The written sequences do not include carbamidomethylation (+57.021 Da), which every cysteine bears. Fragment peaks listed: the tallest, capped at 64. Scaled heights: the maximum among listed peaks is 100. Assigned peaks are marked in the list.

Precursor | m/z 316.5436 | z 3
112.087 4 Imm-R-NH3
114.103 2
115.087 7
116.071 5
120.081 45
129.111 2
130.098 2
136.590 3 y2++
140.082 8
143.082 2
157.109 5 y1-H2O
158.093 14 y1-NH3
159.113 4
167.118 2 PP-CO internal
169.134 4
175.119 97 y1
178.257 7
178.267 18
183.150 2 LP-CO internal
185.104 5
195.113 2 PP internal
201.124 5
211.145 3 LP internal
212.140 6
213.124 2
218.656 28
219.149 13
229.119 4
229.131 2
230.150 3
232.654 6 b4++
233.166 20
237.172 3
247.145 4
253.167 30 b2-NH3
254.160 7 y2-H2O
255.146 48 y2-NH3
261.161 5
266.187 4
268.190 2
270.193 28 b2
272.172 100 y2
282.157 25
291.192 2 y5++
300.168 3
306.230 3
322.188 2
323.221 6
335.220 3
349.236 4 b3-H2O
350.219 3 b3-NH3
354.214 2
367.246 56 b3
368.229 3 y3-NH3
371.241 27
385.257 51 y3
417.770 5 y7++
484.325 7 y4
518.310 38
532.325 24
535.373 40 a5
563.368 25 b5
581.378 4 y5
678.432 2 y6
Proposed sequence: IRPPVLPR (prob. 0.99)
Modified residues: none
Molecular formula: C44H78N14O9
Theoretical neutral mass: 946.6076 Da
Mass error: +1.4 ppm
Intensity explained: 62%
Bond coverage: 7 of 7
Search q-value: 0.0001
Protein match: beta-N-acetylhexosaminidase (RHE_CH01820, Q2K973)
Location: 93-100
Neutral mass: 946.609 Da
Residues the ladder does not order: none

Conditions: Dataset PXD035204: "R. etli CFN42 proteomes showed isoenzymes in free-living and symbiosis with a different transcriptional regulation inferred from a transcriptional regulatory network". The sample was obtained from Rhizobium etli CFN 42. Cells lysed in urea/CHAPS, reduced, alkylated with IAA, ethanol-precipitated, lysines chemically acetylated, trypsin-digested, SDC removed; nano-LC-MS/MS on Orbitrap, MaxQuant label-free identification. Conditions of this sample: strain: CFN42; material: free-living cells; setting: free-living culture; time: 6 h growth; medium: minimal medium with ammonium chloride and succinate. Digestion: trypsin. Instrument: LTQ, HCD.